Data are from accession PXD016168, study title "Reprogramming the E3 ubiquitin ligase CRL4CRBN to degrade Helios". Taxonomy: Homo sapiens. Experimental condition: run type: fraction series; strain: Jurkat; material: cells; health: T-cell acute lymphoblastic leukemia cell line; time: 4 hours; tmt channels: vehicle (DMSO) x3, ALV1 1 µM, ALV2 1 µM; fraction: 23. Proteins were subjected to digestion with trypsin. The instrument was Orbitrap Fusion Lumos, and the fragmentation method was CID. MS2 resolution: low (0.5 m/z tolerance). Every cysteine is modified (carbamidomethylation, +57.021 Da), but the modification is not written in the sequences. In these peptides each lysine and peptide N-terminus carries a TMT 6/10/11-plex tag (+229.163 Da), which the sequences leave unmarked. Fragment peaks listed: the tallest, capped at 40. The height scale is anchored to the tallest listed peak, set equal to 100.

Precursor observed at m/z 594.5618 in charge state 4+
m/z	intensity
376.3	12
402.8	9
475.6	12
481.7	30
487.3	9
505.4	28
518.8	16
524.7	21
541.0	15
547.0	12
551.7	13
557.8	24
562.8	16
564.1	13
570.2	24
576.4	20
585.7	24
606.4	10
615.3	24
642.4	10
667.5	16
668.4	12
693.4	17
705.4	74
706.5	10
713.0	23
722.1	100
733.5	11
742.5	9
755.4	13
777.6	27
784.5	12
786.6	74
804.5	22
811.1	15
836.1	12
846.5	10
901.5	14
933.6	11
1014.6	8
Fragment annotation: 376.3 is y1, 481.7 is y11+++, 487.3 is b3-H2O or y2-H2O, 505.4 is y2, 524.7 is y12+++ or b9++, 547.0 is y7++, 576.4 is b4, 642.4 is b11++, 668.4 is y3, 693.4 is y10++, 705.4 is b5, 706.5 is b5 13C, 722.1 is y11++, 733.5 is b13-H2O++, 742.5 is b13++, 755.4 is y4, 786.6 is y12++, 804.5 is b6, 811.1 is b14++, 836.1 is y13++, 933.6 is b7
Suggested sequence: TSSAQ[Deamidated]VEGGVHSLHSYEK
Match probability: 0.95
PTMs: deamidation on Q5
Molecular formula: C97[13C]8H165N25[15N]2O35
Theoretical neutral mass: 2374.2170 Da
Explained intensity: 63%
Source protein: Inosine-5'-monophosphate dehydrogenase 2 (IMPDH2, P12268)
Species: Homo sapiens
Neutral mass: 2374.218 Da
Residues the ladder does not order: T1-A4, G9-H11, S12-L13